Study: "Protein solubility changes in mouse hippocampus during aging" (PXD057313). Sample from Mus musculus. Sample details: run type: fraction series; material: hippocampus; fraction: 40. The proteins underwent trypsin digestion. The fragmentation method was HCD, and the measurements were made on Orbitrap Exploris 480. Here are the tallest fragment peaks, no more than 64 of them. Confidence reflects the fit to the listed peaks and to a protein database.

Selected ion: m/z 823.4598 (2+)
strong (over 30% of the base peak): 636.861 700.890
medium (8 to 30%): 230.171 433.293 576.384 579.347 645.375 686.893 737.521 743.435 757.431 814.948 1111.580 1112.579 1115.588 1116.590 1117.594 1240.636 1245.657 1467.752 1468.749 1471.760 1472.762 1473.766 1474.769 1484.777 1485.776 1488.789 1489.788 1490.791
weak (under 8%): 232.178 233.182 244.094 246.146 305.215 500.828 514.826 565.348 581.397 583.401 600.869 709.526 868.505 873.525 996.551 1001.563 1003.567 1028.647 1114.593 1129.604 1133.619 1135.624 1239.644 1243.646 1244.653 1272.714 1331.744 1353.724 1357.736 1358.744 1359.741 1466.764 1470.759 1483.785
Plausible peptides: {"(+304.21)-K(+304.21)QYEDQLN": "95%"}
Elemental formula: C60[13C]14H118N14[15N]4O23
Theoretical neutral mass: 1644.8968 Da
Precursor mass error: +5.0 ppm
Backbone bonds with an ion: 6 of 7
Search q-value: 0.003
Species: Mus musculus
Annotated peaks: y2 (246.146), intact tag (305.215), b4(2+) (579.347), b5(2+) (636.861), b6(2+) (700.890), a1 (709.526), b1 (737.521), b7(2+) (757.431), p-NH3(2+) (814.948), b3 (1028.647), b5 (1272.714)